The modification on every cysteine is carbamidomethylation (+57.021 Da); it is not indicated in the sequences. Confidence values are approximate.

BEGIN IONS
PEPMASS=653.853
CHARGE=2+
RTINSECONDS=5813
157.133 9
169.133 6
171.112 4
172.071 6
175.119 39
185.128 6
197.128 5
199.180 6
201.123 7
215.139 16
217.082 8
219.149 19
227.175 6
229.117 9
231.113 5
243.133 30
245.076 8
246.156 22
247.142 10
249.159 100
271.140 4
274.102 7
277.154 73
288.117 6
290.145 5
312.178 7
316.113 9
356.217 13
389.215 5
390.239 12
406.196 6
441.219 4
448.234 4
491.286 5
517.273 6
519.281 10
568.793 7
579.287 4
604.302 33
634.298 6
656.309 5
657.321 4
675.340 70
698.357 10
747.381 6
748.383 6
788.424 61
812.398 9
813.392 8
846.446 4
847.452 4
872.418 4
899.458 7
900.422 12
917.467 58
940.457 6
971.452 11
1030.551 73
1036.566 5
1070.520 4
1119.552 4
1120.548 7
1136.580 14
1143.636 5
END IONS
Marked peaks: y1 +R (175.119), y2 +D (290.145), y3 +V (389.215), y4 +Q (517.273), y5 +S (604.302), y6 +A (675.340), y7 +I (788.424), y8 +E (917.467), y9 +L (1030.551), y10 +L (1143.636), b2 +YL (277.154), b3 +L (390.239), b4 +E (519.281), y8-H2O (899.458), a2 (249.159), a4 (491.286), internal-IA-CO (157.133), internal-IA (185.128), internal-LL-CO (199.180), internal-LE-CO (215.139), internal-LL (227.175), internal-LE (243.133), internal-LLE (356.217)
Possible sequences:
- YLLEIASQVDR [99%]
Modifications: none | Elemental formula: C58H95N15O19 | Intensity explained: 69% | Protein: Beta sliding clamp (dnaN, Q5LWV3) | Residues: 329-339 | Protein's organism: Ruegeria pomeroyi | Precursor neutral mass: 1305.691 Da | Residues the ladder does not order: none
Apparently also in the isolation window: VFLDEAFPVQGVSHADAR (3+, m/z 653.33): y2 (246.156), b2 (247.142), y6 (656.309), y8 (812.398), y9 (940.457), y11 (1136.580)

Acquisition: Organisms in this study: Alteromonas macleodii and Ruegeria pomeroyi DSS-3. Recorded for this sample: strain: DSS-3; material: cells; medium: acetate. Proteins were subjected to digestion with trypsin. Spectra were acquired on Orbitrap Fusion.